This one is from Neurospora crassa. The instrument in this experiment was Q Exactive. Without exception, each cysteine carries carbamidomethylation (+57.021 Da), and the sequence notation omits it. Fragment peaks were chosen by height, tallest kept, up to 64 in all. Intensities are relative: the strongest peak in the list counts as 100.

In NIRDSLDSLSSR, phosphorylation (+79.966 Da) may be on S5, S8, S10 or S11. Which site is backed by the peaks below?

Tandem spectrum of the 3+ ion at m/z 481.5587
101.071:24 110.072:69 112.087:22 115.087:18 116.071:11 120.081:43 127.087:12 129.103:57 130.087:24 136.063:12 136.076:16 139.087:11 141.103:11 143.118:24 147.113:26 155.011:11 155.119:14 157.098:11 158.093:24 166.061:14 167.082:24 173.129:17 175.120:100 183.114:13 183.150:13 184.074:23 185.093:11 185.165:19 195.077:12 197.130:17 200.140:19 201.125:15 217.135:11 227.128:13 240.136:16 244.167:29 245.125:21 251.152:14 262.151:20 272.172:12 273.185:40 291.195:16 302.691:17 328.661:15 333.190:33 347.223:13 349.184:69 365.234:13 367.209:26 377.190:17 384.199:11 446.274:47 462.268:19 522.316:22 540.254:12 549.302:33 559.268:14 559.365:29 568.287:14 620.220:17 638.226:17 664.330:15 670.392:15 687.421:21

It is on S5, making the peptide NIRDS(+79.97)LDSLSSR. The assignment to S5 agrees with y5 at 549.302 and y6 at 664.330, while the assignment to S8 does not. S5 fits y3 at 349.184, y4 at 462.268 and y5 at 549.302; the alternative, S10, fails to. A fit to y2 at 262.151, y3 at 349.184 and y5 at 549.302 is obtained with S5 and not with S11.

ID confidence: very high, 99%
Peak annotations:
175.120 → y1
262.151 → y2
349.184 → y3
462.268 → y4
549.302 → y5
664.330 → y6
158.093 → y1-NH3
245.125 → y2-NH3
367.209 → b3-NH3
568.287 → b5-H3PO4
200.140 → a2
112.087 → imm(R-NH3)